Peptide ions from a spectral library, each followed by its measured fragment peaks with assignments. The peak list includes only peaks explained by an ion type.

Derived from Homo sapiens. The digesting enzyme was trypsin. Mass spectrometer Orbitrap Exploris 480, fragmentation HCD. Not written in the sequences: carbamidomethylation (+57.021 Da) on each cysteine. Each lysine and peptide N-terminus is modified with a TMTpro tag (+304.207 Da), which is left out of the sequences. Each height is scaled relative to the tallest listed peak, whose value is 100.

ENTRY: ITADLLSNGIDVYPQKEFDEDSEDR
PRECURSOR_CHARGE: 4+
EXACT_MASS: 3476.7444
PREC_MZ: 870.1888
mass | I(rel) | assignment
:-: | :-: | :-:
120.081 | 9 | imm. F
136.076 | 18 | imm. Y
175.119 | 26 | y(1)
286.140 | 10 | GID internal
288.119 | 7 | TAD internal
305.214 | 20 | whole tag
418.298 | 26 | b(1)
506.221 | 22 | y(4)
519.346 | 9 | b(2)
590.384 | 9 | b(3)
705.410 | 100 | b(4)
750.290 | 17 | y(6)
818.495 | 75 | b(5)
899.924 | 39 | y(12)²⁺
931.579 | 18 | b(6)
981.455 | 12 | y(13)²⁺
1012.387 | 8 | y(8)
1088.503 | 9 | y(15)²⁺
P(correct): 90%